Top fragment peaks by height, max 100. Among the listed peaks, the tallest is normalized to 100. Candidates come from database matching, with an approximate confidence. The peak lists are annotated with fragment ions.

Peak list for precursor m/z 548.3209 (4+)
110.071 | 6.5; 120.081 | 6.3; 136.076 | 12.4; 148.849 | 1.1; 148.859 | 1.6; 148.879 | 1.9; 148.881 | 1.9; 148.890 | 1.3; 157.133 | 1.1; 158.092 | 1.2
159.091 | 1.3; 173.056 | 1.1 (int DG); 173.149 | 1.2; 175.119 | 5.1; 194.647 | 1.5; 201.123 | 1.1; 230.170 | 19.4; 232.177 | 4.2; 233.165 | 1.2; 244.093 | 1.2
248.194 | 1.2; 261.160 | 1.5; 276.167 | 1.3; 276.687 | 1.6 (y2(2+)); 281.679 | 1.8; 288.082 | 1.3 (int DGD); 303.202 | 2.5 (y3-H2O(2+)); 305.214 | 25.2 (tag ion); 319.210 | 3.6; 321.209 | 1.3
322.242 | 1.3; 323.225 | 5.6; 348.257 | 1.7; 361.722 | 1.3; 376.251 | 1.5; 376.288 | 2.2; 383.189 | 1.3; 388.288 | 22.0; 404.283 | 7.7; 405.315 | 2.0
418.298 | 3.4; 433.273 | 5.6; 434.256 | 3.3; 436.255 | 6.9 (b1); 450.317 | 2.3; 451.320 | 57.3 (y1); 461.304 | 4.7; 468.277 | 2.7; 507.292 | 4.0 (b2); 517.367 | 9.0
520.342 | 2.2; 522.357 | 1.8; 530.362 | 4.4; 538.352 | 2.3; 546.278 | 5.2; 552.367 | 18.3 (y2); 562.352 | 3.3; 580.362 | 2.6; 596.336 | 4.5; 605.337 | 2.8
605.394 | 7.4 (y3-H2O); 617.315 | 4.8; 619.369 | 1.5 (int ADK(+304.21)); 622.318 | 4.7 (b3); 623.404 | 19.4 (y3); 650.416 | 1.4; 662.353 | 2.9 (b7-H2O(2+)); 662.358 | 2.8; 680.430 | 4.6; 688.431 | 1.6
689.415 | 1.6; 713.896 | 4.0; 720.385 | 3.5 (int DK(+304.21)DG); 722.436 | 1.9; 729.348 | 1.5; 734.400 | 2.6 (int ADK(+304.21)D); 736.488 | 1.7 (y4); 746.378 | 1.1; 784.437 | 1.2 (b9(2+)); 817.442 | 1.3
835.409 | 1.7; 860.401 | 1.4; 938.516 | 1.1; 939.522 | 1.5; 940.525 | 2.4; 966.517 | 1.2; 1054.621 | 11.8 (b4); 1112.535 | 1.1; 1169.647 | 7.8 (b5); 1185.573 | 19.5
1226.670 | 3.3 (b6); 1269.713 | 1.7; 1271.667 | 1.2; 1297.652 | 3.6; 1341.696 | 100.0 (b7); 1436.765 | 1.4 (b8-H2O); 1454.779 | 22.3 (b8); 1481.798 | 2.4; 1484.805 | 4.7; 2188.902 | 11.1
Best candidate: (+304.21)-MADK(+304.21)DGDLIATK(+304.21)
Chance of being right: 0.99
Calculated monoisotopic mass: 2189.2547 Da; Intensity explained: 53%; Backbone bonds with an ion: 11 of 11; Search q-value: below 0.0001; Protein: Calumenin (Calu, O35887); Residues: 162-173; Organism: Mus musculus; Stretches of unproven order: none

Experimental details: Species sampled: Mus musculus. The peptides result from digestion with trypsin. Data acquired on Orbitrap Fusion Lumos.